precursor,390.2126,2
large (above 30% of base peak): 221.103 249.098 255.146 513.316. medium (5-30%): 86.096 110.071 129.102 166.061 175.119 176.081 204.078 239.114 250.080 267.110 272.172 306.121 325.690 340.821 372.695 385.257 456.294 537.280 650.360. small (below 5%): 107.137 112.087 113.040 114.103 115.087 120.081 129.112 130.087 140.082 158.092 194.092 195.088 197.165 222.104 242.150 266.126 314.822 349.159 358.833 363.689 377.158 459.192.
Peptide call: EHGAIPR [about even, 50%] / EHGALPR [about even, 50%]
Leucine and isoleucine cannot be told apart here.
Fragment assignments (first sequence):
Imm-L/I	86.096
Imm-H	110.071
Imm-R-NH3	112.087
y1-NH3	158.092
y1	175.119
internal-HG	195.088
a2	239.114
internal-GAI	242.150
b2-H2O	249.098
y2-NH3	255.146
internal-HGA	266.126
b2	267.110
y2	272.172
b3-H2O	306.121
y6++	325.690
b4-H2O	377.158
y3	385.257
y4	456.294
y5	513.316

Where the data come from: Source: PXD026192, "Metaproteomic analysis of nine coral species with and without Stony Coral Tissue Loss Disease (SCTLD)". Sample details: organism: Pseudodiploria clivosa; material: coral nubbin (tissue with skeleton). Protease: trypsin. For these measurements the instrument was Orbitrap Fusion Lumos.